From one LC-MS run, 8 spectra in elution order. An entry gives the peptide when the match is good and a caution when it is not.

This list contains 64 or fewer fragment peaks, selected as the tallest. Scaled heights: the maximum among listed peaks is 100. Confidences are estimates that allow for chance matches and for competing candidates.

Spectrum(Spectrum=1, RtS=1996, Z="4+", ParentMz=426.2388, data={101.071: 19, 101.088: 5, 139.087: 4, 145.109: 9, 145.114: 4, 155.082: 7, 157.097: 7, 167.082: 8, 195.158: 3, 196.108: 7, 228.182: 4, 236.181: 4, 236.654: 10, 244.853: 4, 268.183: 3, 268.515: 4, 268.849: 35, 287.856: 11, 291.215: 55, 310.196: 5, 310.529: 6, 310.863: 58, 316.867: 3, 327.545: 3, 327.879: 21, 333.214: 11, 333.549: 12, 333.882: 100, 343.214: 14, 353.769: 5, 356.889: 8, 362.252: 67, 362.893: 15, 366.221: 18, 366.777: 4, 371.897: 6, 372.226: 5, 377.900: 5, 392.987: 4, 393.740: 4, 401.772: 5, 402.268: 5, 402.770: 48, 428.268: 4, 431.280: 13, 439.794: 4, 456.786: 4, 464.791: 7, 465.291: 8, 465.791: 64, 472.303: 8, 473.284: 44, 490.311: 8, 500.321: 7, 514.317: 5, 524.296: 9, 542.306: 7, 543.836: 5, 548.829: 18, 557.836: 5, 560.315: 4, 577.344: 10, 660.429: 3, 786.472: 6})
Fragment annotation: 101.071 (imm(Q)), 145.109 (whole tag), 268.849 (b3+++), 287.856 (b4+++), 291.215 (y1), 362.252 (y2), 402.770 (b3++), 431.280 (b4++), 465.791 (b5-H3PO4++), 472.303 (y3-H2O), 473.284 (y3-NH3), 490.311 (y3), 514.317 (b6-H3PO4++), 557.836 (b7-H3PO4++), 560.315 (y4-NH3), 577.344 (y4)
Assignment: [+144.1021]-K[+144.1021]K[+144.1021]DGS[+79.9663]PSQAK[+144.1021] (confident)
Mods: an iTRAQ 4-plex tag on the N-terminus, an iTRAQ 4-plex tag on K1, an iTRAQ 4-plex tag on K2, phosphorylation on S5 and an iTRAQ 4-plex tag on K10 | Observed mass: 1700.926 Da | Order not shown by the fragments: K1-D3, S5-P6

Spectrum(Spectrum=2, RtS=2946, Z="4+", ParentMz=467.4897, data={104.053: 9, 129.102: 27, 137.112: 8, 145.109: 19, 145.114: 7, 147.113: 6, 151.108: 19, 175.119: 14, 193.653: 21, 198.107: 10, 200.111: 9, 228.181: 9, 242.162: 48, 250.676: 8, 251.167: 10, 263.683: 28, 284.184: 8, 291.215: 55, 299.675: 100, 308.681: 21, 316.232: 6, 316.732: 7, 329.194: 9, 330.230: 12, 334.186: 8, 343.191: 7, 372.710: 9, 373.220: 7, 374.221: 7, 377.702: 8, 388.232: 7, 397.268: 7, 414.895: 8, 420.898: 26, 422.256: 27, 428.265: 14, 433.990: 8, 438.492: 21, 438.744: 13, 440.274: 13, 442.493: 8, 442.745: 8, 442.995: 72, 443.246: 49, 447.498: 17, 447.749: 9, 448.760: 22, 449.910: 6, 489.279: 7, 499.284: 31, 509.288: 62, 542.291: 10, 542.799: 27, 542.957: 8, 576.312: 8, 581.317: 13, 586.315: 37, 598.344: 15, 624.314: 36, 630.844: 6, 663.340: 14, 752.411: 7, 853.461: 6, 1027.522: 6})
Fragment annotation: 104.053 (imm(M)), 145.109 (whole tag), 151.108 (b1++), 242.162 (b3-H3PO4++), 291.215 (y1), 299.675 (b4-H3PO4++), 343.191 (b5-H3PO4++), 388.232 (internal-K[+144.1021]D), 397.268 (b2-NH3), 422.256 (y2), 442.995 (precursor-H3PO4++++), 443.246 (precursor-H3PO4++++ isotope), 448.760 (y5++), 489.279 (internal-TK[+144.1021]D), 499.284 (y6++), 509.288 (y3), 542.799 (y7++), 576.312 (internal-STK[+144.1021]D), 586.315 (y8++), 598.344 (b4-H3PO4), 624.314 (y4), 630.844 (b9-H3PO4++)
Assignment: [+144.1021]-RLS[+79.9663]DSSTK[+144.1021]DSMK[+144.1021] (probable)
Mods: an iTRAQ 4-plex tag on the N-terminus, phosphorylation on S3, an iTRAQ 4-plex tag on K8 and an iTRAQ 4-plex tag on K12 | Observed mass: 1865.930 Da | Order not shown by the fragments: L2-D4

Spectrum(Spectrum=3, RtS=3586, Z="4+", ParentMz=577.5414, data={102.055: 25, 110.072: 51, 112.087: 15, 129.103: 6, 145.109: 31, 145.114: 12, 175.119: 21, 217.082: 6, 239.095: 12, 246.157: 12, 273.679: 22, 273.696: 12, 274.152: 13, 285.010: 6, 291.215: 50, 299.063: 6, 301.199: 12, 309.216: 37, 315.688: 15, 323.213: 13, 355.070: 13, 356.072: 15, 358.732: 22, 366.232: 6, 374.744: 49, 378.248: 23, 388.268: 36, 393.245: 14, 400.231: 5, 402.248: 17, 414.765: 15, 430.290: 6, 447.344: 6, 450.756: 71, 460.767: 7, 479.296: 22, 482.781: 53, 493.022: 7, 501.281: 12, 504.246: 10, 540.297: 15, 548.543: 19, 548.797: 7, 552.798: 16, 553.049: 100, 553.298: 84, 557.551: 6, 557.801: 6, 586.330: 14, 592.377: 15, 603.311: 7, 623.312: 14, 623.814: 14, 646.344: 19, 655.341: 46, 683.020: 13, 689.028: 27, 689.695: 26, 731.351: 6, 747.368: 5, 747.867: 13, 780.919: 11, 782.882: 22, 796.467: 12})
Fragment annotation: 102.055 (imm(E)), 112.087 (imm(R-NH3)), 145.109 (whole tag), 217.082 (internal-DT), 246.157 (a1), 273.679 (b2++), 274.152 (b1), 291.215 (y1), 323.213 (b3++), 358.732 (b4++), 366.232 (y5-NH3++), 374.744 (y5++), 378.248 (y2), 393.245 (b5-H3PO4++), 450.756 (b6-H3PO4++), 479.296 (y3), 482.781 (y7++), 501.281 (b7-H3PO4++), 540.297 (y8++), 553.049 (precursor-H3PO4++++), 553.298 (precursor-H3PO4++++ isotope), 592.377 (y4), 623.312 (b9-H3PO4++), 623.814 (b9-H3PO4++ isotope), 655.341 (y10++), 731.351 (b11-H3PO4++), 747.368 (y12-H3PO4++), 782.882 (y13-H3PO4++)
Assignment: [+144.1021]-EK[+144.1021]VAS[+79.9663]DTEDTDRITSK[+144.1021] (probable); or [+144.1021]-EK[+144.1021]VASDT[+79.9663]EDTDRITSK[+144.1021] (unlikely)
Mods: an iTRAQ 4-plex tag on the N-terminus, an iTRAQ 4-plex tag on K2, phosphorylation on S5 and an iTRAQ 4-plex tag on K16 | Observed mass: 2306.136 Da | Order not shown by the fragments: S5-D6, T7-E8, T10-D11

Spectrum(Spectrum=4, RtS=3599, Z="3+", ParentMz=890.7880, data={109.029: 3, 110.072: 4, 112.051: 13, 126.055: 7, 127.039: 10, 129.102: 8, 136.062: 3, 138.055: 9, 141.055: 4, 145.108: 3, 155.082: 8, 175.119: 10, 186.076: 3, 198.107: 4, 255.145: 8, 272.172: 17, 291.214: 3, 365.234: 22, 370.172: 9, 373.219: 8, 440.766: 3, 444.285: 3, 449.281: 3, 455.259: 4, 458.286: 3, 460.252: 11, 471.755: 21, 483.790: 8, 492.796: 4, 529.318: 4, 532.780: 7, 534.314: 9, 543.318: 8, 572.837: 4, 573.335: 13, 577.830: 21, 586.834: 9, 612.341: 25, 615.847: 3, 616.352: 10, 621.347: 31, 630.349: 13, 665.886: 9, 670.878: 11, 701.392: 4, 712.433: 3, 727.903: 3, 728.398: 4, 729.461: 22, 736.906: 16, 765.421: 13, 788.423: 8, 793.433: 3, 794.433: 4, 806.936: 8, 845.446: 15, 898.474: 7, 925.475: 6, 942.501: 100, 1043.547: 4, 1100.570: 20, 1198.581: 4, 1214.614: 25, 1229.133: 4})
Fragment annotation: 145.108 (whole tag), 155.082 (internal-PG), 175.119 (y1), 255.145 (y2-NH3), 272.172 (y2), 365.234 (b4-H3PO4++), 370.172 (internal-NGTP), 373.219 (y3), 449.281 (b6-H3PO4++), 460.252 (y4), 471.755 (y9++), 492.796 (b7-H3PO4++), 532.780 (b7-H2O++), 543.318 (b8-H3PO4++), 573.335 (y5), 586.834 (b9-H3PO4++), 630.349 (b10-H3PO4++), 701.392 (y6), 729.461 (b4-H3PO4), 736.906 (b12-H3PO4++), 765.421 (b13-H3PO4++), 788.423 (y7), 845.446 (y8), 925.475 (y9-NH3), 942.501 (y9), 1043.547 (y10), 1100.570 (y11), 1214.614 (y12)
Assignment: [+144.1021]-RSK[+144.1021]S[+79.9663]PASTSSVNGTPGSQLSTPR (probable); or [+144.1021]-RS[+79.9663]K[+144.1021]SPASTSSVNGTPGSQLSTPR (unlikely)
Mods: an iTRAQ 4-plex tag on the N-terminus, an iTRAQ 4-plex tag on K3 and phosphorylation on S4 | Observed mass: 2669.342 Da | Order not shown by the fragments: R1-V11

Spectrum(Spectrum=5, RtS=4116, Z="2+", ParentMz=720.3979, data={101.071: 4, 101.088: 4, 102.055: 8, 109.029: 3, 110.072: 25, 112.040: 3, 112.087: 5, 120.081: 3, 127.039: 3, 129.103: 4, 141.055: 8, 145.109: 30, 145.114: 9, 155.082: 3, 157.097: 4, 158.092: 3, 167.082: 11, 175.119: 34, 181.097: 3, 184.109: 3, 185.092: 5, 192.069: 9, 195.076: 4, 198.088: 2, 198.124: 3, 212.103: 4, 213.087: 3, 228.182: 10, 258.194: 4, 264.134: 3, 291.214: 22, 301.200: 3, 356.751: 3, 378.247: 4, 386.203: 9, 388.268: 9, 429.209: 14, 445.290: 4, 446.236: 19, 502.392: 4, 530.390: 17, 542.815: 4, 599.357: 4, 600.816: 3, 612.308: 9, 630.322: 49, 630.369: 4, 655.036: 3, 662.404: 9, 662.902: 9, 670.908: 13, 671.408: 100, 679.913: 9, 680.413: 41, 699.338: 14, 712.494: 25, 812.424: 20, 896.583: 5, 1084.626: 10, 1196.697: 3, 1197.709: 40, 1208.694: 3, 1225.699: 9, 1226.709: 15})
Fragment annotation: 112.087 (imm(R-NH3)), 145.109 (whole tag), 157.097 (internal-PS-CO), 158.092 (y1-NH3), 167.082 (internal-PS-H2O), 175.119 (y1), 185.092 (internal-PS), 258.194 (b1), 429.209 (y4-NH3), 446.236 (y4), 502.392 (a2), 530.390 (b2), 542.815 (y9-H3PO4++), 612.308 (y6-H2O), 630.322 (y6), 671.408 (precursor-H3PO4++), 699.338 (y7-H3PO4), 712.494 (b4-H3PO4), 812.424 (y8-H3PO4), 896.583 (b6-H3PO4), 1084.626 (y9-H3PO4)
Assignment: [+144.1021]-LK[+144.1021]LS[+79.9663]PSPSSR (confident)
Mods: an iTRAQ 4-plex tag on the N-terminus, an iTRAQ 4-plex tag on K2 and phosphorylation on S4 | Observed mass: 1438.781 Da | Order not shown by the fragments: L3-S4, P5-S6, P7-S9

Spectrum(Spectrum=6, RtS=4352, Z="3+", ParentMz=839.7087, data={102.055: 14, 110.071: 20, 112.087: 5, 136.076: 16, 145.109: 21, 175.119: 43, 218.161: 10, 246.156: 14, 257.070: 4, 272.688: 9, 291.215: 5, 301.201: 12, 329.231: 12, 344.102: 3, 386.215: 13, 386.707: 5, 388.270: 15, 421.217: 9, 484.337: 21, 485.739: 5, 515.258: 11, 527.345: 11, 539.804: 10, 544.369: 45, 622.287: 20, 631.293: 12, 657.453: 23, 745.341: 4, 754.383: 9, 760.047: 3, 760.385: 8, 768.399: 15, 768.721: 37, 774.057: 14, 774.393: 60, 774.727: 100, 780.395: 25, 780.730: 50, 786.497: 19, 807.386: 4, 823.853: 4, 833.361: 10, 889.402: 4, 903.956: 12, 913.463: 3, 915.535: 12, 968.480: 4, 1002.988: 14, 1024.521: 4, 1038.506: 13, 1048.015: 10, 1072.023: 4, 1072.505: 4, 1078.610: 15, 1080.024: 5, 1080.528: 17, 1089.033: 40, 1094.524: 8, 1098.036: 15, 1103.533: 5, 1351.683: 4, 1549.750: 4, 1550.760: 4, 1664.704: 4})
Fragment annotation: 102.055 (imm(E)), 112.087 (imm(R-NH3)), 136.076 (imm(Y)), 145.109 (whole tag), 175.119 (y1), 218.161 (a1), 246.156 (b1), 272.688 (y3++), 329.231 (y4++), 386.215 (b3-H3PO4), 386.707 (b6-H3PO4++), 515.258 (b4-H3PO4), 527.345 (y3-NH3), 539.804 (y7++), 544.369 (y3), 657.453 (y4), 786.497 (y5), 903.956 (y14-H3PO4++), 915.535 (y6), 968.480 (y15-H3PO4++), 1078.610 (y7), 1549.750 (y12-H3PO4), 1550.760 (y12-H3PO4 isotope)
Assignment: [+144.1021]-TAS[+79.9663]ETRS[+79.9663]EGSEYEEIPK[+144.1021]R (likely); or [+144.1021]-TAS[+79.9663]ETRSEGS[+79.9663]EYEEIPK[+144.1021]R (unlikely)
Observed mass: 2516.104 Da

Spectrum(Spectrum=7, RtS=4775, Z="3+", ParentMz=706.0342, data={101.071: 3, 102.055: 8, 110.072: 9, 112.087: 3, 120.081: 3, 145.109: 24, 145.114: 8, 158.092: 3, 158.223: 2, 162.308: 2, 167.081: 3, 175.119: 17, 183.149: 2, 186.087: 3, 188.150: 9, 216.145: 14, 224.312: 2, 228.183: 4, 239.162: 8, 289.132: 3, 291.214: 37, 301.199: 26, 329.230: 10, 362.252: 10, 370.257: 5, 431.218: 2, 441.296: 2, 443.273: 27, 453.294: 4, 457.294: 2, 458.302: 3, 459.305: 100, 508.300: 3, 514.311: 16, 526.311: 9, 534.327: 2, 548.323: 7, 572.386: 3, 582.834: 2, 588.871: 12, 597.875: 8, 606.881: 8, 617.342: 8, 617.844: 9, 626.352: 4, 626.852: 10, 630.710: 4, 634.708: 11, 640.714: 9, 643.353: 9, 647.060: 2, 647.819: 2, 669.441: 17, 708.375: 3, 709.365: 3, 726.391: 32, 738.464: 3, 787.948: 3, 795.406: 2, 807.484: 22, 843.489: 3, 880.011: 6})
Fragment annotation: 102.055 (imm(E)), 145.109 (whole tag), 158.092 (internal-NA-CO), 186.087 (internal-NA), 188.150 (a1), 216.145 (b1), 291.214 (y1), 329.230 (b2), 362.252 (y2), 370.257 (internal-PK[+144.1021]), 441.296 (y3-H2O), 443.273 (b3), 459.305 (y3), 514.311 (b4), 548.323 (b8-H3PO4++), 572.386 (y4), 597.875 (y9-H3PO4++), 643.353 (b5), 669.441 (y5), 726.391 (b6-H3PO4), 738.464 (y6-H3PO4)
Assignment: [+144.1021]-ALNAET[+79.9663]PK[+144.1021]SS[+79.9663]PLPAK[+144.1021] (probable); or [+144.1021]-ALNAET[+79.9663]PK[+144.1021]S[+79.9663]SPLPAK[+144.1021] (unlikely)
Mods: an iTRAQ 4-plex tag on the N-terminus, phosphorylation on T6, an iTRAQ 4-plex tag on K8, phosphorylation on S10 and an iTRAQ 4-plex tag on K15 | Observed mass: 2115.081 Da | Order not shown by the fragments: T6-S10

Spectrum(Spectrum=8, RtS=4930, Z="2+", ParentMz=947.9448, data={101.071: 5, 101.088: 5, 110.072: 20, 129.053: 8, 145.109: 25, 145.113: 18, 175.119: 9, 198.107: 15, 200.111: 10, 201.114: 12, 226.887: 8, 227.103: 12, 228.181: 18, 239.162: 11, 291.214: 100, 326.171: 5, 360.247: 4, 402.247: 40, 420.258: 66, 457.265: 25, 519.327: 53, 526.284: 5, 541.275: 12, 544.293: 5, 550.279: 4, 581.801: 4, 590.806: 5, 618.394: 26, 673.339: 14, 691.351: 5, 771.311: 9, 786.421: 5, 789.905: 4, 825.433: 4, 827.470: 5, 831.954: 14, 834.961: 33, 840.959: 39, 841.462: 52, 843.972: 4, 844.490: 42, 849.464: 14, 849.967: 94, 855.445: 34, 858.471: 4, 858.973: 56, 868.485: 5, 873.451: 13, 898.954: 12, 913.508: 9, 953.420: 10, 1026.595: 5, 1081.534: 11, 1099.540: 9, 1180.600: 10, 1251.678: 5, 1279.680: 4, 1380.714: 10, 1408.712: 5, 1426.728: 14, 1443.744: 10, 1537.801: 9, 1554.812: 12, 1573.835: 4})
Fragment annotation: 145.109 (whole tag), 291.214 (y1), 326.171 (internal-PEV), 360.247 (a2), 402.247 (y2-H2O), 420.258 (y2), 457.265 (b3-H3PO4), 519.327 (y3), 544.293 (b4-H3PO4), 618.394 (y4), 673.339 (b5-H3PO4), 771.311 (b5), 786.421 (b6-H3PO4), 827.470 (y6-NH3), 844.490 (y6), 898.954 (precursor-H3PO4++), 913.508 (y7-H3PO4), 953.420 (b7-H3PO4), 1026.595 (y8-H3PO4)
Assignment: [+144.1021]-RSS[+79.9663]SELS[+79.9663]PEVVEK[+144.1021] (possible); or [+144.1021]-RS[+79.9663]SSELS[+79.9663]PEVVEK[+144.1021] (possible)
Observed mass: 1893.875 Da

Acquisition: The sample is from Mus musculus. Sample conditions: material: primary astrocytes; extract: singly phosphorylated peptides; fraction: 2. Proteins were digested with trypsin. Tandem mass spectra were obtained on Q Exactive.